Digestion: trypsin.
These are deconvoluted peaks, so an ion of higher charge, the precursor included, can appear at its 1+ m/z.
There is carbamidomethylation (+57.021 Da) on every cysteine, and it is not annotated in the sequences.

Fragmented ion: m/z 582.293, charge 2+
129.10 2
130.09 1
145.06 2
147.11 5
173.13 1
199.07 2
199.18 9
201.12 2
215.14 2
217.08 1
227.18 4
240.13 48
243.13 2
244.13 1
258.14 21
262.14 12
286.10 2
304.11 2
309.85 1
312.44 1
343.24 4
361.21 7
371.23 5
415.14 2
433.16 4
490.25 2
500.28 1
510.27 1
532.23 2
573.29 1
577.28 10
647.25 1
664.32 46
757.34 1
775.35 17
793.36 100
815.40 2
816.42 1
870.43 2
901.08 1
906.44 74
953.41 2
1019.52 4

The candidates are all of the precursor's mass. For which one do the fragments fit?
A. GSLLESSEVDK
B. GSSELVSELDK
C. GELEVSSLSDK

Pick A, GSLLESSEVDK. Matched b and y ion counts: 13 for A, 6 for B and 3 for C.

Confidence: 99%
Identified fragments:
793.36 → y7
906.44 → y8
240.13 → b3-H2O
664.32 → y6
258.14 → b3
775.35 → y7-H2O
262.14 → y2
577.28 → y5
199.18 → internal LL-CO
361.21 → y3
147.11 → y1
371.23 → b4
343.24 → a4
1019.52 → y9
227.18 → internal LL
433.16 → internal ESSE
304.11 → internal ESS
129.10 → y1-H2O
490.25 → y4
215.14 → internal LE-CO
243.13 → internal LE
145.06 → b2
286.10 → internal ESS-H2O
199.07 → internal ES-H2O
201.12 → internal SL
217.08 → internal ES
573.29 → precursor-H2O++
510.27 → y9++
173.13 → internal SL-CO
244.13 → y2-H2O
130.09 → y1-NH3